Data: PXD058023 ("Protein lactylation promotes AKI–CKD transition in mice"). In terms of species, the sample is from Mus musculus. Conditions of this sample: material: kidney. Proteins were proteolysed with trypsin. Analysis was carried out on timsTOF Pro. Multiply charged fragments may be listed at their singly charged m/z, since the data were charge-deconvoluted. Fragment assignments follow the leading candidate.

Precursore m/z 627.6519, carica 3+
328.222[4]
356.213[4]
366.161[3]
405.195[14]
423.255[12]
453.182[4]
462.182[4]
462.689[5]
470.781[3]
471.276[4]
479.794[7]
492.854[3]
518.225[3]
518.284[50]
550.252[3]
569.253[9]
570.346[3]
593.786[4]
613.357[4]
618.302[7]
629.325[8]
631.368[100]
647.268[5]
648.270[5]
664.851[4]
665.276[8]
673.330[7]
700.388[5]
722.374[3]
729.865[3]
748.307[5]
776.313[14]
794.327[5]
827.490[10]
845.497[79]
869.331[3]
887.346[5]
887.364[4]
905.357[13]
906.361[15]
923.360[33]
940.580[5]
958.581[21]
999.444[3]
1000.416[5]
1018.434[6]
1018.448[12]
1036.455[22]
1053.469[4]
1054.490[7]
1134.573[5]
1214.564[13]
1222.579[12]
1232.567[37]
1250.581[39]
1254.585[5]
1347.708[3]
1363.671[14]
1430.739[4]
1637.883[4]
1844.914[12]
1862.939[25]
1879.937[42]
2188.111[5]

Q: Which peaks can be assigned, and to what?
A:
y5: 631.37
y6: 845.50
y4: 518.28
b9: 1250.58
b9-H2O: 1232.57
b7: 923.36
b8: 1036.46
y7: 958.58
b7-H2O isotope: 906.36
b6-H2O: 776.31
b10: 1363.67
y3: 405.20
b7-H2O: 905.36
y6(2+): 423.26
a9: 1222.58
y6-H2O: 827.49
b5: 665.28
y7(2+): 479.79
b10-H2O(2+): 673.33
b8-H2O: 1018.43
y7-H2O: 940.58
b5-H2O: 647.27
b6: 794.33
y10-NH3(2+): 664.85
IK(hib) internal: 328.22
b7(2+): 462.18
y7-NH3(2+): 471.28
b7-H2O(2+): 453.18
y5-H2O: 613.36
EIK(hib)L internal: 570.35
b4-H2O: 518.23
y7-H2O(2+): 470.78
b11-H2O(2+): 729.87
KYEE internal: 550.25

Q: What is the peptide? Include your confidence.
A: EDKYEEEIK(hib)LLEEK (confidence 90%)

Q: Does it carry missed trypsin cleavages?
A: 1, located after K3.

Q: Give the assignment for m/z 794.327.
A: At m/z 794.327: b6, corresponding to the first 6 residues (EDKYEE), charge 1+.

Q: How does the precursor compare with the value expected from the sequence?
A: The calculated value is m/z 627.6507, and the resulting error is +1.9 ppm.

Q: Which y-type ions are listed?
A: y3, y4, y5, y6 and y7.